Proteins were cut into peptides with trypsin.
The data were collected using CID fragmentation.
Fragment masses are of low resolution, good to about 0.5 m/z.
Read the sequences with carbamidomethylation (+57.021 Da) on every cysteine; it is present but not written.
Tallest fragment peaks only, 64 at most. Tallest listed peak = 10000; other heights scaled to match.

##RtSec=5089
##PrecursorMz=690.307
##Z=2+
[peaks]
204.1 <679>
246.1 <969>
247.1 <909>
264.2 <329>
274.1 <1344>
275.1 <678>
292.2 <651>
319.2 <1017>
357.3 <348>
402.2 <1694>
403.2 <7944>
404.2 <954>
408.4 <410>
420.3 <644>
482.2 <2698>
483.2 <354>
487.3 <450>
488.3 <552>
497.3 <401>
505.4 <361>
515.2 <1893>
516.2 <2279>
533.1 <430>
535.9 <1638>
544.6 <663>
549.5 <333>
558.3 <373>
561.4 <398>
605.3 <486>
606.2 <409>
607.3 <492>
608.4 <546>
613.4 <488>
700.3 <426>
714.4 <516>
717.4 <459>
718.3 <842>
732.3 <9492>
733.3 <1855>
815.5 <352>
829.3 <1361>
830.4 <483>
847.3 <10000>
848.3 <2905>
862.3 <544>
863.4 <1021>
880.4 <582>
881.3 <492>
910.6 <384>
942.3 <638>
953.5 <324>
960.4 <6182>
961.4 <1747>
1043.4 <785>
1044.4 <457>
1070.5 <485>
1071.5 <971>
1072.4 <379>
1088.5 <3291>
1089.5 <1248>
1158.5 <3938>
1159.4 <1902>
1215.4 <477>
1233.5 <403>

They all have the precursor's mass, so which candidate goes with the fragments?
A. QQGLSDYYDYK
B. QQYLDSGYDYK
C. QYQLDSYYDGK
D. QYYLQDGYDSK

C

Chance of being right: 99%
Peak identities: 204.1 is y2, 264.2 is a2, 274.1 is b2-H2O, 292.2 is b2, 319.2 is y3, 402.2 is b3-H2O, 403.2 is b3-NH3, 404.2 is b3-NH3 13C, 420.3 is b3, 482.2 is y4, 483.2 is y4 13C, 505.4 is a4, 515.2 is b4-H2O, 516.2 is b4-NH3, 533.1 is b4, 535.9 is y9-H2O++, 714.4 is y6-H2O, 717.4 is b6-H2O, 718.3 is b6-NH3, 732.3 is y6, 733.3 is y6 13C, 829.3 is y7-H2O, 847.3 is y7, 848.3 is y7 13C, 880.4 is b7-H2O, 960.4 is y8, 961.4 is y8 13C, 1043.4 is b8-H2O, 1070.5 is y9-H2O, 1071.5 is y9-NH3, 1072.4 is y9-NH3 13C, 1088.5 is y9, 1089.5 is y9 13C, 1158.5 is b9-H2O